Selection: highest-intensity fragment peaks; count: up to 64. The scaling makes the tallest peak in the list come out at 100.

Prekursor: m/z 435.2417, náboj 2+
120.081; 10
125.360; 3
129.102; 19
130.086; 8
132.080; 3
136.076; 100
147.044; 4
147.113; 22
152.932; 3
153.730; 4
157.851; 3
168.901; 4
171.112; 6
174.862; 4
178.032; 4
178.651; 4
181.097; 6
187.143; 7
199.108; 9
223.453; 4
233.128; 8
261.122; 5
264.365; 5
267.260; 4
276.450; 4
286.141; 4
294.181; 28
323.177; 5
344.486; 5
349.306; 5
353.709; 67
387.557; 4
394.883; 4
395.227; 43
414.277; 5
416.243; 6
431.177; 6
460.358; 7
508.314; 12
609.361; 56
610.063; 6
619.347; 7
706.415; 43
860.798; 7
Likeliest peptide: YPTITFK (confidence 0.99)
Monoisotopic mass: 868.4695 Da
Precursor error: -0.7 ppm
Share of listed intensity explained: 77%
Bond coverage: 6 of 6
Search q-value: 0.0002
Source protein: Polyisoprenoid-binding protein (THSYN_17885, A0A2K8UB36)
Position in protein: 98-104
Taxon: Candidatus Thiodictyon
Neutral mass: 868.469 Da
Order taken from the database: none
Matched peaks: 147.113: y1; 294.181: y2; 395.227: y3; 508.314: y4; 609.361: y5; 706.415: y6; 353.709: y6++; 261.122: b2; 129.102: y1-H2O; 130.086: y1-NH3; 233.128: a2; 171.112: int(PT-CO); 181.097: int(PT-H2O); 199.108: int(PT); 120.081: immonium F; 136.076: immonium Y

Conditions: Organism: Candidatus Thiodictyon syntrophicum str. Cad16. Sample conditions: strain: Cad16T; genome: GCA_002813775.1; material: cells from in situ dialysis bag culture; medium: autotrophic Pfennig's medium II; setting: Lake Cadagno chemocline, in situ. The proteins had been digested by trypsin. Instrument: Q Exactive (fragmentation by HCD).